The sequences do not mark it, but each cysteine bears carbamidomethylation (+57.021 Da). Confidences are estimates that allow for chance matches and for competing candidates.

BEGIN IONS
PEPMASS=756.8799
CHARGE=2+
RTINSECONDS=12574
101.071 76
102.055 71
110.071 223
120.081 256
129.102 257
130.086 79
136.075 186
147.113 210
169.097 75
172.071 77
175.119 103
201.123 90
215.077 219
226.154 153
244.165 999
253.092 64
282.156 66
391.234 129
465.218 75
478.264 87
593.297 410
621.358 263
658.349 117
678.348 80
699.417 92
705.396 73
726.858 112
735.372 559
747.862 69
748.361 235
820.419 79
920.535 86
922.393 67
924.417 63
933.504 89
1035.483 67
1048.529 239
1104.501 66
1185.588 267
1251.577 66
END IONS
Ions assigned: 147.113 [y1 +K]; 244.165 [y2 +P]; 391.234 [y3 +F]; 478.264 [y4 +S]; 705.396 [y6 +NI]; 820.419 [y7 +D]; 933.504 [y8 +L]; 1048.529 [y9 +D]; 1185.588 [y10 +H]; 593.297 [y10++]; 678.348 [y12++ +GI]; 215.077 [b2 +[+43.0058]-NG]; 465.218 [b4 +IH]; 922.393 [b8]; 1035.483 [b9 +I]; 129.102 [y1-H2O]; 130.086 [y1-NH3]; 226.154 [y2-H2O]; 1104.501 [b10-H2O]; 1251.577 [b11-H2O]; 747.862 [precursor-H2O++]; 748.361 [precursor-NH3++]; 201.123 [int(IS)]; 253.092 [int(HD)]; 110.071 [H immonium]; 120.081 [F immonium]
Best match: [+43.0058]-NGIHDLDNISFPK, 99%
PTMs: carbamylation on the N-terminus
Chemical formula: C66H101N19O22
Monoisotopic mass: 1511.7369 Da
Precursor error: +5.5 ppm
Bond coverage: 12 of 12
Protein match: Proteasome subunit beta type-2 (PSMB2, P49721)

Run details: The sample material stems from Homo sapiens. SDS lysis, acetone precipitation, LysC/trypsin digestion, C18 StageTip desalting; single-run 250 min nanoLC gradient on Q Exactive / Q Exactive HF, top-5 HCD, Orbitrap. The sample: material: primary fallopian tube epithelial cells. Peptides were produced with trypsin as the protease. Frag. method: HCD.